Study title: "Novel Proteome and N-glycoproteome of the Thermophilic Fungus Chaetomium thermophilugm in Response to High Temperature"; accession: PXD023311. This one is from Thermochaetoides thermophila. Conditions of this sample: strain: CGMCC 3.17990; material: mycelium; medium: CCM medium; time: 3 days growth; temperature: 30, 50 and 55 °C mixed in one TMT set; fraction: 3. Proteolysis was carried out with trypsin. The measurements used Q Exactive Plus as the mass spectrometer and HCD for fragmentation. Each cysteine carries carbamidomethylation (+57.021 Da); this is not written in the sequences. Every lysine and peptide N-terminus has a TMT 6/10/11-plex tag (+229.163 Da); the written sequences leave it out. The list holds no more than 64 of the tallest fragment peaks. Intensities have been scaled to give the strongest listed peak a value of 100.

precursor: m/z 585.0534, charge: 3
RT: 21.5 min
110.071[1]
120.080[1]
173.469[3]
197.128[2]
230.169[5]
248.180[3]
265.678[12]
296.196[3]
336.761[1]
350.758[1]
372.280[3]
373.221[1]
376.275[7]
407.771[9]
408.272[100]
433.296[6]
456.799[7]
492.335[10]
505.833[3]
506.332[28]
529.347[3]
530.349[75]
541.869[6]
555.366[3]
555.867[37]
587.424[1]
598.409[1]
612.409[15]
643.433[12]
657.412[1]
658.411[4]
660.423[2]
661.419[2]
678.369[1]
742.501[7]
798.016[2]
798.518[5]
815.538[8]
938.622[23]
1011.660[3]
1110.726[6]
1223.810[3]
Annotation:
408.272 → b3++
530.349 → y3
555.867 → b6++
506.332 → b5++
938.622 → y7
612.409 → b7++
265.678 → y3++
643.433 → y4
815.538 → b3
742.501 → y5
376.275 → y1
456.799 → b4++
433.296 → y2
1110.726 → b6
230.169 → whole tag
798.518 → b3-NH3
1223.810 → b7
1011.660 → b5
296.196 → int PVV
197.128 → int PV
350.758 → b2++
587.424 → b1
Proposed peptides:
#1 KLDPVVIPGK: 99%
Formula: C74[13C]12H148N15[15N]3O19
Monoisotopic mass: 1752.1482 Da
Mass error: -5.6 ppm
Share of listed intensity explained: 86%
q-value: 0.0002
Protein: Mediator of RNA polymerase II transcription subunit 16 (MED16, G0SEV7)
Neutral mass: 1752.138 Da
Residues the ladder does not order: none